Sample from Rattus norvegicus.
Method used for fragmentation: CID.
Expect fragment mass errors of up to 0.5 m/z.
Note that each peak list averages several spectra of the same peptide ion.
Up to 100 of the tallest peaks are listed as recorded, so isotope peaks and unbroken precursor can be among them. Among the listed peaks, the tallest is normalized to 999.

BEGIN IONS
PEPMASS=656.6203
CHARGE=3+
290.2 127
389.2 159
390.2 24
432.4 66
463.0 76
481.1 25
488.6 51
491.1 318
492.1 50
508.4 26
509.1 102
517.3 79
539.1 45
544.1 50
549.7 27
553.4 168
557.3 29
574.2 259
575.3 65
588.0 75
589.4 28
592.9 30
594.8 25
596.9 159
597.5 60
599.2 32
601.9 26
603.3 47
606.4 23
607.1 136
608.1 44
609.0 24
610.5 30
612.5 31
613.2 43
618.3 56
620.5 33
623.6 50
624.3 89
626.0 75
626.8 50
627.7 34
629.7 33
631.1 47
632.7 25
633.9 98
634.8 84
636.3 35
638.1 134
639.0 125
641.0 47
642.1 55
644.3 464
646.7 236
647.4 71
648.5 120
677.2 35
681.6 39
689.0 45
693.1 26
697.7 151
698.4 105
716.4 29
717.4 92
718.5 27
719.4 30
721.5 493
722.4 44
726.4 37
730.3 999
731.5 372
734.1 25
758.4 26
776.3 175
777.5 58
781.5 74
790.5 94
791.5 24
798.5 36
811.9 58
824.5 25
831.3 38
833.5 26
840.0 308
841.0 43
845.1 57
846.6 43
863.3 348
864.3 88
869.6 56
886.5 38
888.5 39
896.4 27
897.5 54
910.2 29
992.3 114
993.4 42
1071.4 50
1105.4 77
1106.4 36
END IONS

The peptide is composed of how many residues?
The peptide is 18 residues long.

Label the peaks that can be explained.
290.2 [y2] | 389.2 [y3] | 390.2 [y3 iso1] | 491.1 [b4-H2O] | 492.1 [b4-H2O iso1] | 509.1 [b4] | 517.3 [y4] | 553.4 [y10 2+ or b10 2+] | 574.2 [y5] | 575.3 [y5 iso1] | 596.9 [b11 2+] | 646.7 [y12 2+] | 677.2 [b6] | 697.7 [b13 2+] | 717.4 [b14-H2O 2+] | 721.5 [y14-H2O 2+] | 730.3 [y14 2+] | 776.3 [y7] | 790.5 [b15 2+] | 840.0 [b16 2+] | 863.3 [y8 or b8] | 992.3 [b9] | 993.4 [b9 iso1]

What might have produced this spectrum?
ETDYPAGEELSDSGQVDR
Match probability: 0.99